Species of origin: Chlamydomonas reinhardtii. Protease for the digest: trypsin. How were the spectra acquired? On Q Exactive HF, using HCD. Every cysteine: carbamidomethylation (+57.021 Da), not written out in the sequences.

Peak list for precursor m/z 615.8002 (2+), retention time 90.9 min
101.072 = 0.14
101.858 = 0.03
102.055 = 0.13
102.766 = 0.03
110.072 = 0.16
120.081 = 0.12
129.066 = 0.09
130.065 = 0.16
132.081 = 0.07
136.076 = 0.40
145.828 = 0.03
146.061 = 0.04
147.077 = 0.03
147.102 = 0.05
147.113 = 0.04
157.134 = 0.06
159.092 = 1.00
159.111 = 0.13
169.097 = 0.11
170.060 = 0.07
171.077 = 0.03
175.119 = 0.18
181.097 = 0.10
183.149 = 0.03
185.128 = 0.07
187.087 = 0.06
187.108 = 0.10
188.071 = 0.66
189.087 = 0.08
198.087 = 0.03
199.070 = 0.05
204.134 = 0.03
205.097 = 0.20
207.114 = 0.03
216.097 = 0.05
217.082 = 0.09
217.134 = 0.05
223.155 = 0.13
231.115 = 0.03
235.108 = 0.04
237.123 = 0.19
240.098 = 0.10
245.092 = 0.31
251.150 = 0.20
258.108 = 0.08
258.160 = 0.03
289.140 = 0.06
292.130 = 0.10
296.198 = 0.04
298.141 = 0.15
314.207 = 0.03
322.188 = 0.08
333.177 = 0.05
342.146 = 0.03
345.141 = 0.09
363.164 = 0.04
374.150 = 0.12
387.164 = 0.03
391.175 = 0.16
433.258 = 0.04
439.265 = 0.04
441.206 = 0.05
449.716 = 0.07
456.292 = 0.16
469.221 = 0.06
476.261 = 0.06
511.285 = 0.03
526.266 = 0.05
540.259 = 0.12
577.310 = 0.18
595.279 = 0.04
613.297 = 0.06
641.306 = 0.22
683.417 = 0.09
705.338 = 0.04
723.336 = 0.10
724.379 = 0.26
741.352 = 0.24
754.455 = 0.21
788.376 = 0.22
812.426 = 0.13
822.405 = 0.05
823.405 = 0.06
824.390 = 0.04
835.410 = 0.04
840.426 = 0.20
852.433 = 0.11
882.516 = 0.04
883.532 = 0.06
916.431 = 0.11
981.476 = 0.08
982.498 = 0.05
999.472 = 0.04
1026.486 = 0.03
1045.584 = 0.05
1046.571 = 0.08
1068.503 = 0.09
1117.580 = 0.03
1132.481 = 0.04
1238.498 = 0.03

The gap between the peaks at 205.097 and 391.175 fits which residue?
The gap comes to 186.078. The residue that fits is tryptophan (W), residue mass 186.079.

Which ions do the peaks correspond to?
Imm-Q at 101.072; Imm-H at 110.072; Imm-W at 159.092; y1-H2O at 187.087; y1 at 205.097; a2 at 223.155; b2 at 251.150; b6-H2O++ at 298.141; y2 at 391.175; b5 at 526.266; b6-H2O at 595.279; b6 at 613.297; y5 at 705.338; b7-H2O at 723.336; b7 at 741.352; y6-H2O at 788.376; a8 at 812.426; b8-H2O at 822.405; b8-NH3 at 823.405; b8 at 840.426; b9 at 1026.486

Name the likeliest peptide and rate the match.
HLSSTSQVWW
Match probability: 0.99

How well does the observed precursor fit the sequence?
The calculated m/z equals 615.7987; accordingly, the error equals +2.4 ppm.

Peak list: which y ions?
y1, y2 and y5.